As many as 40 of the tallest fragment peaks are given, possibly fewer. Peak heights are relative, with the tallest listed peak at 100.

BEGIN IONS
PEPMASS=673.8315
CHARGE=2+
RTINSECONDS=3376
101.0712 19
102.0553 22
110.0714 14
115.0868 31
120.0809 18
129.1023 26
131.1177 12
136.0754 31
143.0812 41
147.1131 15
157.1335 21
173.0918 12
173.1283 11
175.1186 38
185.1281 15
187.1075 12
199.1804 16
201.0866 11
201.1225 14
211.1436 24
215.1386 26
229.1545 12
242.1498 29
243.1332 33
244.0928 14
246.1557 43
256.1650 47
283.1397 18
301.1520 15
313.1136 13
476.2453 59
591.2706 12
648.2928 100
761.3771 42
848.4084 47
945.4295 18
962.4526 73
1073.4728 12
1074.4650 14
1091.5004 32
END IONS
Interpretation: AALENSLGDTEAR
Confidence in the match: 0.99
Formula: C54H91N17O23
Calculated monoisotopic mass: 1345.6474 Da
Explained intensity: 73%
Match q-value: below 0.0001
Peak labels:
Imm-E: 102.0553
a2: 115.0868
b2: 143.0812
int AL-CO: 157.1335
int EA-CO: 173.0918
int SL-CO: 173.1283
y1: 175.1186
int AL: 185.1281
int EA: 201.0866
int SL: 201.1225
int LE-CO: 215.1386
int LE: 243.1332
int EN: 244.0928
y2: 246.1557
b3: 256.1650
y4: 476.2453
y5: 591.2706
y6: 648.2928
y7: 761.3771
y8: 848.4084
y9-NH3: 945.4295
y9: 962.4526
y10-NH3: 1074.4650
y10: 1091.5004

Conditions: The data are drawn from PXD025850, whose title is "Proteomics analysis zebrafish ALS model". The sample analysed here came from Danio rerio. The sample: material: whole larvae; time: 6 days post fertilization. Proteins were cut into peptides with trypsin. Mass spectrometer used: Q Exactive.